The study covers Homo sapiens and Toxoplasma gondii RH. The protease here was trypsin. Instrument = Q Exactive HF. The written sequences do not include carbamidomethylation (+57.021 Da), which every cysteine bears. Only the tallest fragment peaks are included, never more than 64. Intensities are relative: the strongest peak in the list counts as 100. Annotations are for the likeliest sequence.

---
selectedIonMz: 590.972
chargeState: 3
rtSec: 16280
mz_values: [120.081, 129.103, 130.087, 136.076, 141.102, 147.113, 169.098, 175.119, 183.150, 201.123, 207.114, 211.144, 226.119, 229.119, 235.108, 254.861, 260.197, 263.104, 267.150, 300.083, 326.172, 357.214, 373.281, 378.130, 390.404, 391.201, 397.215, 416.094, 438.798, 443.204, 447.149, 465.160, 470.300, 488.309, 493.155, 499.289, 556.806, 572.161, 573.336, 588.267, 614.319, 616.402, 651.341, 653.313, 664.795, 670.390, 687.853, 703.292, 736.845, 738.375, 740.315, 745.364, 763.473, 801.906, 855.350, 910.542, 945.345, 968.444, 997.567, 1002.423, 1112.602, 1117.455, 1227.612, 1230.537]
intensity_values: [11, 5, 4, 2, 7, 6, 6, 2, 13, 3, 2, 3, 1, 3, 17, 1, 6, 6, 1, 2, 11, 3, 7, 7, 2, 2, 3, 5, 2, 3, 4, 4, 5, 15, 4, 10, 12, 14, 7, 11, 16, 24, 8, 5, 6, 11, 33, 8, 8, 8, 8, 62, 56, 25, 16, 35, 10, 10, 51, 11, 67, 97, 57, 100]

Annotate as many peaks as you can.
147.11: y1 +K; 260.20: y2 +I; 373.28: y3 +I; 488.31: y4 +D; 616.40: y5 +K; 763.47: y6 +F; 910.54: y7 +F; 997.57: y8 +S; 499.29: y8^2; 1112.60: y9 +D; 556.81: y9^2; 614.32: y10^2 +D; 687.85: y11^2 +F; 745.36: y12^2 +D; 801.91: y13^2 +I; 169.10: b2 +AP; 129.10: y1-18; 130.09: y1-17; 470.30: y4-18; 736.85: y12-17^2; 141.10: a2; 183.15: internal PI-28; 201.12: internal ID-28; 207.11: internal SF-28; 211.14: internal PI; 229.12: internal ID; 235.11: internal SF; 263.10: internal DF; 326.17: internal PID; 357.21: internal KDI; 378.13: internal DFD; 391.20: internal FKD; 465.16: internal FDDS; 493.16: internal DFDD; 588.27: internal PIDFD; 703.29: internal PIDFDD; 120.08: imm F

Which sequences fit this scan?
1. APIDFDDSFFKDIIK 99%

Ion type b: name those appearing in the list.
b2.

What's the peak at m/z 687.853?
Peak m/z 687.853 -> y11^2: the last 11 residues (FDDSFFKDIIK), charge 2+.

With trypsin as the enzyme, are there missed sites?
1, C-terminal to K11.

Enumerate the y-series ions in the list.
y1, y2, y3, y4, y5, y6, y7, y8, y9, y10, y11, y12 and y13.